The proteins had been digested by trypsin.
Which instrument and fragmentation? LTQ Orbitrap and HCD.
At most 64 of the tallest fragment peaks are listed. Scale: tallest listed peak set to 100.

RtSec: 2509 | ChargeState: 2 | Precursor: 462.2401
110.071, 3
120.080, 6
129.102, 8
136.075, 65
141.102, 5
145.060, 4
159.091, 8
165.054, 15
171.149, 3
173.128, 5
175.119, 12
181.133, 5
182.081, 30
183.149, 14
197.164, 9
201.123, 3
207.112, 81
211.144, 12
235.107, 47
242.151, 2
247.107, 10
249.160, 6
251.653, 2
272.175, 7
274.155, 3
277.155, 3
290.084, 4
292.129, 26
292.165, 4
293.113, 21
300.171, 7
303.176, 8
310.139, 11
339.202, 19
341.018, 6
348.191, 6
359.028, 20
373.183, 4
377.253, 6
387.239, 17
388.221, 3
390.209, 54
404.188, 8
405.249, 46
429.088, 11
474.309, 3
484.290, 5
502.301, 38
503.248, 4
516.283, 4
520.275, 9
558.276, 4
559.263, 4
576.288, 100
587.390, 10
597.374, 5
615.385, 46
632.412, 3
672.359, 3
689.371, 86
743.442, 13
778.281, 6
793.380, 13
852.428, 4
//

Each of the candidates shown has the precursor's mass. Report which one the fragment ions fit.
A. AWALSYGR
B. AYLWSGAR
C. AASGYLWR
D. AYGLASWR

AYLWSGAR, candidate B.

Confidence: 0.99
Fragment assignments:
  136.075 immonium Y
  145.060 int. SG
  159.091 immonium W
  175.119 y1
  207.112 a2
  235.107 b2
  249.160 int. YL-CO
  272.175 int. LW-CO
  277.155 int. YL
  300.171 int. LW
  303.176 y3
  348.191 b3
  373.183 y4-NH3
  390.209 y4
  558.276 y5-H2O
  559.263 y5-NH3
  576.288 y5
  689.371 y6
  852.428 y7